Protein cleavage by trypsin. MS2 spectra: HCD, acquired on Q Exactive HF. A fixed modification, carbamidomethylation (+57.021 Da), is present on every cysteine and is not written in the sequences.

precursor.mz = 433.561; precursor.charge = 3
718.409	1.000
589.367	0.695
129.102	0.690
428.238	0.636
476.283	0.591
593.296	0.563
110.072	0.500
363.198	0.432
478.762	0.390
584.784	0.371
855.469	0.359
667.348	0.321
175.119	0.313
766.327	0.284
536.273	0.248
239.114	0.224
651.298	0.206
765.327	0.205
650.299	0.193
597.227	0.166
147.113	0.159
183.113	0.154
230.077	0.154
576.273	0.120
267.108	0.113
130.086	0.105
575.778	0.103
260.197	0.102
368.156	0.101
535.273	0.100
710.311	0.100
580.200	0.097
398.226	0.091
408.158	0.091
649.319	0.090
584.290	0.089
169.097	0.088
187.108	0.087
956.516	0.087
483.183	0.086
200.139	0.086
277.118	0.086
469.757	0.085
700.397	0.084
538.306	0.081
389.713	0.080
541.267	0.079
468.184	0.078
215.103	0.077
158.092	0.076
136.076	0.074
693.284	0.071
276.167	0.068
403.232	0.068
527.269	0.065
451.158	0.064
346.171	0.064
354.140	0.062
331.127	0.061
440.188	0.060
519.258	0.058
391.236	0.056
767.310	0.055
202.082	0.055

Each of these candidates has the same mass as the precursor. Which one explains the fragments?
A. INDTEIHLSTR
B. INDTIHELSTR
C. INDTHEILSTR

Result: C, INDTHEILSTR. Matched b and y ions stand at 10 for A, 10 for B and 13 for C.

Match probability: 0.99
Fragment matches: y1 (175.119), y2 (276.167), y3 (363.198), y4 (476.283), y5 (589.367), y6 (718.409), y7 (855.469), y7++ (428.238), y8 (956.516), y8++ (478.762), y9++ (536.273), y10++ (593.296), b6 (710.311), y1-NH3 (158.092), y3-NH3 (346.171), y6-H2O (700.397), y8-H2O++ (469.757), y9-H2O++ (527.269), y10-H2O++ (584.290), y10-NH3++ (584.784), b6-NH3 (693.284), a2 (200.139), int ND-CO (202.082), int ND (230.077), int TH (239.114), int HE (267.108), int NDT (331.127), int DTH (354.140), int THE (368.156), int NDTH (468.184), int DTHE (483.183), H immonium (110.072)